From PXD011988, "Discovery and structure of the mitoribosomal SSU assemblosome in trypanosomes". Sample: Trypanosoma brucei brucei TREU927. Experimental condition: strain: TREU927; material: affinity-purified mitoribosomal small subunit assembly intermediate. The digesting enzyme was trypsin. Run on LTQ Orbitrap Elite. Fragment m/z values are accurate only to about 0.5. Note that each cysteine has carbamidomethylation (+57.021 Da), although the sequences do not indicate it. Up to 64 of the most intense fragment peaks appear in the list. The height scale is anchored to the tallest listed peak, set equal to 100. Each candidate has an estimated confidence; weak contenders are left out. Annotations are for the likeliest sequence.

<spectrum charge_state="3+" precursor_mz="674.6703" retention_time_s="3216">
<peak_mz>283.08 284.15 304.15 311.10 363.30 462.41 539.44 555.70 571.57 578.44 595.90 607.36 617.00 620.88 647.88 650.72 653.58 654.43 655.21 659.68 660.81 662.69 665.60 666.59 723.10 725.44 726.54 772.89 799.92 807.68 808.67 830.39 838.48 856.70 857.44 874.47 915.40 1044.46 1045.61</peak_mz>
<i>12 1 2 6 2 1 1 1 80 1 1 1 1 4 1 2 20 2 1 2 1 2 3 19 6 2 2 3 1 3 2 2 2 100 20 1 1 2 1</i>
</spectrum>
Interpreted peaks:
283.08,a2
311.10,b2
571.57,y16+++
723.10,y13++
856.70,y16++
Suggested sequence: YFPAVFDQSLEPLSGSHK
Confidence in the match: 90%
Other possibilities: none
Mods: none | Theoretical neutral mass: 2020.9894 Da | Error: -0.2 ppm | Share of listed intensity explained: 64% | Bond coverage: 2 of 17 | Protein match: Pentacotripeptide-repeat region of PRORP domain-containing protein (Tb10.389.0260, Q388S7) | Organism: Trypanosoma brucei | Measured neutral mass: 2020.989 Da